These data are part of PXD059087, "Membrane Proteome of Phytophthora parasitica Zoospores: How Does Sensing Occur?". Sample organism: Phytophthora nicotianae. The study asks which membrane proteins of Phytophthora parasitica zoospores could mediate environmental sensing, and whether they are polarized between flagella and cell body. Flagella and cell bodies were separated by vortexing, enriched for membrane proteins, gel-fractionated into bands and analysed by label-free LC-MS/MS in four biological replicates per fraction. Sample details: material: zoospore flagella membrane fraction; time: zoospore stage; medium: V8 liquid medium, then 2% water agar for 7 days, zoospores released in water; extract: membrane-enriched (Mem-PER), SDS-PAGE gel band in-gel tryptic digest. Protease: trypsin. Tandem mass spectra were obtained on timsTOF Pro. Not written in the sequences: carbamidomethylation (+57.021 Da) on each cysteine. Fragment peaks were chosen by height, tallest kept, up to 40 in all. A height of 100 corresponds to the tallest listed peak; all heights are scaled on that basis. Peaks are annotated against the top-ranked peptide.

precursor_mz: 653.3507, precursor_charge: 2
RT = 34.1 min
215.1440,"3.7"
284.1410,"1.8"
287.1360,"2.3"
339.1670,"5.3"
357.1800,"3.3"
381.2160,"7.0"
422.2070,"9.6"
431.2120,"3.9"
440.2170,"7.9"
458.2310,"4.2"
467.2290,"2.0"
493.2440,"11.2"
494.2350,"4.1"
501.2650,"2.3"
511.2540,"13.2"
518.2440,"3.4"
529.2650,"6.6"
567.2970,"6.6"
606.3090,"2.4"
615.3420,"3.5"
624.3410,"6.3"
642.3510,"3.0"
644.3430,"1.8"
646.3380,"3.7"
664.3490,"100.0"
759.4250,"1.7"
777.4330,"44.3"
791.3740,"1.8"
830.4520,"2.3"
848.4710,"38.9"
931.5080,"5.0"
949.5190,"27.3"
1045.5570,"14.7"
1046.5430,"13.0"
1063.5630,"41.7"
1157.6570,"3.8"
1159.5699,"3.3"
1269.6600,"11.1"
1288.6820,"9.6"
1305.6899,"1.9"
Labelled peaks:
284.1410	int PW
287.1360	int NTA
339.1670	b3-H2O
357.1800	b3
381.2160	y3
431.2120	int PWF
440.2170	b4-H2O
458.2310	b4
511.2540	b5-H2O
518.2440	int PWFS
529.2650	b5
567.2970	y4
624.3410	b6-H2O
642.3510	b6
644.3430	parent-H2O++
646.3380	y5-H2O
664.3490	y5
759.4250	y6-H2O
777.4330	y6
848.4710	y7
931.5080	y8-H2O
949.5190	y8
1045.5570	y9-H2O
1046.5430	y9-NH3
1063.5630	y9
1305.6899	parent
Best hit: EINTALPWFSK (0.99)
Modifications: none
Precursor mass error: +7.9 ppm
Share of listed intensity explained: 84%
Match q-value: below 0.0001
Precursor neutral mass: 1304.687 Da
Stretches of unproven order: E1-I2, F9-K11